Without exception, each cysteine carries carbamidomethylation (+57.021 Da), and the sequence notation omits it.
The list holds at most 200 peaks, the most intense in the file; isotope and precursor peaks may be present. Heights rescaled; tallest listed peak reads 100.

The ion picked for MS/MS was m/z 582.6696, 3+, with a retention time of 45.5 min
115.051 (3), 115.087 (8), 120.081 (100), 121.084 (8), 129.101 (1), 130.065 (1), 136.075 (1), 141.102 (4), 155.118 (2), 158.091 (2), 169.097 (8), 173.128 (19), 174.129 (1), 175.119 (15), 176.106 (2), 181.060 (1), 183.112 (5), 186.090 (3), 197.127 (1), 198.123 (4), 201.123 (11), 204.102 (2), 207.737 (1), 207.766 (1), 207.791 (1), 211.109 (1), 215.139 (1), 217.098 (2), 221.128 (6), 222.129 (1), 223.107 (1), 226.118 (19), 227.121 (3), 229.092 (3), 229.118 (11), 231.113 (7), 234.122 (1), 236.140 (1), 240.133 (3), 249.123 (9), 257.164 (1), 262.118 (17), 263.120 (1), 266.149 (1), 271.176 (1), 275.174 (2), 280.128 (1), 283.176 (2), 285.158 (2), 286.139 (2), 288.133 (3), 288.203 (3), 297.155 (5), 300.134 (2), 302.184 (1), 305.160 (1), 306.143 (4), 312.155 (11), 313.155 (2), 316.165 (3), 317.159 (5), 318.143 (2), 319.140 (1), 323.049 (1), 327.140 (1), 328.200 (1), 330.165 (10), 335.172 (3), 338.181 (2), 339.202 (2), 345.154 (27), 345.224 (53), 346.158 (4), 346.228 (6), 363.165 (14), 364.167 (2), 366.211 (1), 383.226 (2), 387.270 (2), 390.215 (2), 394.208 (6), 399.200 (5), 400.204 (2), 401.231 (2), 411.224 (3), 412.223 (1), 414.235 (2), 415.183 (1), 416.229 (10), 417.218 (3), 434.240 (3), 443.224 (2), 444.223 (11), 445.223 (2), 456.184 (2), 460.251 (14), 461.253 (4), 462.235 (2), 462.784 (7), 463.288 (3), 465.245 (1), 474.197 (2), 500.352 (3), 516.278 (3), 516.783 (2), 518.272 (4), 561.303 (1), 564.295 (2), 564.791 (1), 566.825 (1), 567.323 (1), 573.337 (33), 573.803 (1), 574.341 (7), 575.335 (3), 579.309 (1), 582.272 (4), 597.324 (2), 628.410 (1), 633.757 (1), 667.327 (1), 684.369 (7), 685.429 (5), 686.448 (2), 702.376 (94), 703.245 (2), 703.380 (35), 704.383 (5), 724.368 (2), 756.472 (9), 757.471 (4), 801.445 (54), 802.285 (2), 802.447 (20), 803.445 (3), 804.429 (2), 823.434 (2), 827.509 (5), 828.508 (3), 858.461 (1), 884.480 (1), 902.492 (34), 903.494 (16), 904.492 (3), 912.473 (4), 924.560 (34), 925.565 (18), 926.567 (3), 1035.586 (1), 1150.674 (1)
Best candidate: LDTVPAPQPAAGQLVLR
Certainty: secure
Lower-ranked matches: none
Formula: C78H132N22O23 | Calculated mass: 1744.9836 Da | Observed mass: 1744.987 Da
Peak identities: y9 at 924.560, y9 isotope at 925.565, y1 at 175.119, b3-H2O at 312.155, b2 at 229.118, a2 at 201.123, b3 at 330.165, y7 at 756.472, y9 2+ at 462.784, y6 at 685.429, y8 at 827.509, y7 isotope at 757.471, y2 at 288.203, y8 isotope at 828.508, b4-H2O at 411.224, y4 at 500.352, y9 2nd isotope at 926.567, y11 2+ at 575.335, y9 2+ isotope at 463.288, y1-NH3 at 158.091, y3 at 387.270, b8-H2O at 804.429, b6 at 597.324, b3-H2O isotope at 313.155, b6-H2O at 579.309, y11-NH3 2+ at 566.825, y10-NH3 at 1035.586, y11-NH3 2+ isotope at 567.323, y5 at 628.410, y2-NH3 at 271.176, b2-H2O at 211.109

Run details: enzyme=trypsin. Acquired on Q Exactive with HCD.